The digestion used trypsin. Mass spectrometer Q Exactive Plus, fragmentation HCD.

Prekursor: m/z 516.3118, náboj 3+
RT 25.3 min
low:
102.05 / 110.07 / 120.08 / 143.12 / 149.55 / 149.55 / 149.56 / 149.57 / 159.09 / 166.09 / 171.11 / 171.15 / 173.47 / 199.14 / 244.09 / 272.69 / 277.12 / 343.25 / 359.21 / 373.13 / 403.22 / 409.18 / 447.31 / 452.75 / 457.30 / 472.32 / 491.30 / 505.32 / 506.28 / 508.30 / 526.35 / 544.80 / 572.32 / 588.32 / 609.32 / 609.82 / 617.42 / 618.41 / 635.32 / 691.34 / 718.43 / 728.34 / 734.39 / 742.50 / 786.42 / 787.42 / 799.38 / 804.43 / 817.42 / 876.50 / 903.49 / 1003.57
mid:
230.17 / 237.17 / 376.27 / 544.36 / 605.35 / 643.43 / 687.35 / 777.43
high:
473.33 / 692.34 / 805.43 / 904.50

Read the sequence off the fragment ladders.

The neutral mass calculated from the precursor m/z 516.3118 and charge 3+ is 1545.914 Da.

y series, reading in from the C-terminus, initial value water plus a proton (19.018):
y1 376.27: +357.25 = K(+229.16)
y2 473.33: +97.06 = P
y3 544.36: +71.03 = A
y4 643.43: +99.07 = V
y5 742.50: +99.07 = V
Intact peptide (MH+) less the final y ion: 804.42 = a gap, not read here

b-ion series, N-terminus onward, starting at 1.007 (a proton):
b1 359.21: +358.20 = E with the terminal +229.16
b2 506.28: +147.07 = F
b3 635.32: +129.04 = E
b4 692.34: +57.02 = G
b5 805.43: +113.09 = L/I
b6 904.50: +99.07 = V
b7 1003.57: +99.07 = V
Difference between MH+ less water and the last b ion: 525.34 = a gap, not read here

The matching sequence is [+229.1629]-EFEGIVVAPK[+229.1629], which has a calculated mass of 1545.917 Da. The ladders do not distinguish L from I.

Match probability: 99%
Annotation:
- y1, 376.27
- y2, 473.33
- y2²⁺, 237.17
- y3, 544.36
- y3²⁺, 272.69
- y4, 643.43
- y5, 742.50
- b1, 359.21
- b2, 506.28
- b3, 635.32
- b4, 692.34
- b5, 805.43
- b6, 904.50
- b7, 1003.57
- y3-H2O, 526.35
- b5-H2O, 787.42
- a5, 777.43
- a6, 876.50
- int. GI-CO, 143.12
- int. GI, 171.11
- int. VV-CO, 171.15
- int. VV, 199.14
- int. FE, 277.12
- immonium E, 102.05
- immonium F, 120.08
- intact tag, 230.17